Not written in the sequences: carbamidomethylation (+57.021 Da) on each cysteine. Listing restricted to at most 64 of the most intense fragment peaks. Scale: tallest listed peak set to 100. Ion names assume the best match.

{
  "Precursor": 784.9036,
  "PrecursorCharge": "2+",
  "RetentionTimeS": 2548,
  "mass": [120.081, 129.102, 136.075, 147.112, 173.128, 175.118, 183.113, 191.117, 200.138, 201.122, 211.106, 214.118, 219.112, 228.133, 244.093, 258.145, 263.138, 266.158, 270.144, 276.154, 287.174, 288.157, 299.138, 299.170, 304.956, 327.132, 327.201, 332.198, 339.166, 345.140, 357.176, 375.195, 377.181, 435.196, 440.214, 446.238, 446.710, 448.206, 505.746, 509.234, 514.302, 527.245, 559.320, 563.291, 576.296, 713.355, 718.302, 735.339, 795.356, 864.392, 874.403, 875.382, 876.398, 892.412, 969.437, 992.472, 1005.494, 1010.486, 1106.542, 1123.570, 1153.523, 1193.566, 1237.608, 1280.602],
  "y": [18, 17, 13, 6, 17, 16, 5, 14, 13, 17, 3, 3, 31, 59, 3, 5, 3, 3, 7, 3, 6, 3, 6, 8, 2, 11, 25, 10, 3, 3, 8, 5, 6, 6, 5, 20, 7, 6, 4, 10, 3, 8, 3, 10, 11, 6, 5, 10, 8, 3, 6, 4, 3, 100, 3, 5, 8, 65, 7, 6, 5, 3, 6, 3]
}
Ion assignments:
* 147.112 = y1+ +K
* 276.154 = y2+ +E
* 448.206 = y4+ +GD
* 576.296 = y5+ +K
* 713.355 = y6+ +H
* 1010.486 = y9+ +PEA
* 505.746 = y9++
* 1123.570 = y10+ +I
* 1237.608 = y11+ +N
* 219.112 = b2+ +FA
* 332.198 = b3+ +I
* 446.238 = b4+ +N
* 559.320 = b5+ +I
* 129.102 = y1-H2O+
* 258.145 = y2-H2O+
* 992.472 = y9-H2O+
* 1106.542 = y10-NH3+
* 191.117 = a2+
* 299.170 = int. AIN
* 435.196 = int. PEAH
* 563.291 = int. PEAHK
* 120.081 = imm. F
Assignment: FAINIPEAHKGDEK 99%
Molecular formula: C70H109N19O22
Theoretical neutral mass: 1567.7995 Da
Intensity explained: 38%
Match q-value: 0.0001
Protein: E3 ubiquitin-protein ligase listerin (Ltn1, Q6A009)
Organism: Mus musculus

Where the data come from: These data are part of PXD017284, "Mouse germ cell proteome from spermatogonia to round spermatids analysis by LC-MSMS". The sample is from Mus musculus. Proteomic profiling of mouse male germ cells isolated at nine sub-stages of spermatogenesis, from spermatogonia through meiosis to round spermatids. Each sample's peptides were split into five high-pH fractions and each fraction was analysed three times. Conditions of this sample: material: male germ cells; fraction: fraction 2. The digesting enzyme was trypsin. Instrument: Q Exactive HF; fragmentation: HCD.